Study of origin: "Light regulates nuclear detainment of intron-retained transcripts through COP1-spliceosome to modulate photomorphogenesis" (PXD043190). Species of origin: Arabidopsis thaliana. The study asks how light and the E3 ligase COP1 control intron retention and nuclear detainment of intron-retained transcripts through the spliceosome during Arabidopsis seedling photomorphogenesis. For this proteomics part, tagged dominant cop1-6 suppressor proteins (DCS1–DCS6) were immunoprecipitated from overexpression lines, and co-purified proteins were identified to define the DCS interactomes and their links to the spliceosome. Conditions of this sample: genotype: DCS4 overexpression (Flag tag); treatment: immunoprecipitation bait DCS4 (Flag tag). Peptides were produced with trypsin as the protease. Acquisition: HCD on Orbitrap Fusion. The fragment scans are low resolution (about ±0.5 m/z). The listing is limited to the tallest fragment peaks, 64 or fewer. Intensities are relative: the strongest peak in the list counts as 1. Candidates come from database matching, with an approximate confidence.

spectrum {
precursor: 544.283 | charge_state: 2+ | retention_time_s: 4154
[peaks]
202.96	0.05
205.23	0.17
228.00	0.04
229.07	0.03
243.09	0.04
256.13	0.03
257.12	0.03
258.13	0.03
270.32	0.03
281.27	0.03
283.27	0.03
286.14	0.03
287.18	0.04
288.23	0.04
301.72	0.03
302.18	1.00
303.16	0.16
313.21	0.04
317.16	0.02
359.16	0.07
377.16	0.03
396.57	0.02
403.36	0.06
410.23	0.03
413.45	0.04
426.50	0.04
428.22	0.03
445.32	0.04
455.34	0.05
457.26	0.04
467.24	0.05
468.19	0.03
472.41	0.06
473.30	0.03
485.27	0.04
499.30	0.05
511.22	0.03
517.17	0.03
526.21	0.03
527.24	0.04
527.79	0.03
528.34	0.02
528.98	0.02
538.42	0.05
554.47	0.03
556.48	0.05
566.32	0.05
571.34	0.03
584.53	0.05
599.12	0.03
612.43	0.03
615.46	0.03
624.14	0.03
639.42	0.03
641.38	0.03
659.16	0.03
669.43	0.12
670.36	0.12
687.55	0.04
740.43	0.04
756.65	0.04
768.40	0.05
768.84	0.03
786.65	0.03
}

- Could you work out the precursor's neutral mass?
  The calculation (m/z − 1.00728) × 2 returns 1086.551 Da.

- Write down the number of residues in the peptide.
  The peptide has 11 residues.

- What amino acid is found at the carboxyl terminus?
  Tryptophan, symbol W.

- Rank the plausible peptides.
  MAVGLGTGVPW
Chance of being right: 0.99

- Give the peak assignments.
  y1 at 205.23, y2 or b3 at 302.18, b4 at 359.16, b5 at 472.41, b7-H2O at 612.43, b8-H2O at 669.43, b8-NH3 at 670.36

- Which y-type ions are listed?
  y1.

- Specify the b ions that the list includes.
  b4 and b5.

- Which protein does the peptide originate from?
  Beta-galactosidase 1 (BGAL1, Q9SCW1), residues 212 to 222; number of other genes with the same peptide: 3.

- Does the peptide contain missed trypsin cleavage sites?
  There are none.